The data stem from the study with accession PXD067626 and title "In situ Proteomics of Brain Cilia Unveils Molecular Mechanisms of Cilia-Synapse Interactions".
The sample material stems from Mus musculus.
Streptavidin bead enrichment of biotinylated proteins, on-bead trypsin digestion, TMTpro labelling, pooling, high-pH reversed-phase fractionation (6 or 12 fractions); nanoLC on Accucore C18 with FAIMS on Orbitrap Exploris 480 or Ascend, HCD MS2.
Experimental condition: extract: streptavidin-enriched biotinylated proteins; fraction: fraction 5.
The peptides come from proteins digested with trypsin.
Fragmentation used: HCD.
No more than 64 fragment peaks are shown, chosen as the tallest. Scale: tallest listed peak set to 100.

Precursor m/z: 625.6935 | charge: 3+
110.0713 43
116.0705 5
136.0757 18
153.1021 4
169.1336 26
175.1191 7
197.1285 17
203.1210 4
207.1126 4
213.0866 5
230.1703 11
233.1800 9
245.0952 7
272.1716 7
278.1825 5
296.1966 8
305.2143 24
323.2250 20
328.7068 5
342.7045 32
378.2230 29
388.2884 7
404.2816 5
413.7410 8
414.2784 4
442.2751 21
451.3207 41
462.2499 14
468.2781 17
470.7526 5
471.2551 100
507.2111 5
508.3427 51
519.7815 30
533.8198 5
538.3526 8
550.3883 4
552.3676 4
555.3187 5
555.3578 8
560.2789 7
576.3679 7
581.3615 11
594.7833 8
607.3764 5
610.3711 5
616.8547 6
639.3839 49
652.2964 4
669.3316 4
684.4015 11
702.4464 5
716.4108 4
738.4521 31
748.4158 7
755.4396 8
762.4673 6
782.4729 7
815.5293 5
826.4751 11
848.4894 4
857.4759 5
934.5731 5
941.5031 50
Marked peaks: 451.3207 (y1 +K[+304.2071]) | 508.3427 (y2 +G) | 639.3839 (y3 +M) | 738.4521 (y4 +V) | 934.5731 (y6 +PV) | 442.2751 (b1 +[+304.2071]-H) | 555.3578 (b2 +L) | 278.1825 (b2(2+)) | 684.4015 (b3 +E) | 342.7045 (b3(2+)) | 755.4396 (b4 +A) | 378.2230 (b4(2+)) | 826.4751 (b5 +A) | 413.7410 (b5(2+)) | 941.5031 (b6 +D) | 471.2551 (b6(2+)) | 519.7815 (b7(2+) +P) | 462.2499 (b6-H2O(2+)) | 414.2784 (a1) | 169.1336 (int. PV-CO) | 197.1285 (int. PV) | 213.0866 (int. DP) | 296.1966 (int. PVV) | 110.0713 (H immonium) | 305.2143 (intact tag)
Proposed sequence: [+304.2071]-HLEAADPVVMGK[+304.2071] (confidence 0.99)
Modifications: a TMTpro tag on the N-terminus and a TMTpro tag on K12 | Chemical formula: C71[13C]14H141N17[15N]4O23S | Calculated mass: 1874.0581 Da | Precursor mass error: +0.3 ppm | Intensity explained: 70% | Bond coverage: 11 of 11 | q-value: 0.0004 | Protein's organism: Mus musculus | Neutral mass: 1874.059 Da | Specificity: one end was not made by the enzyme | Order not fixed by the main ion series: none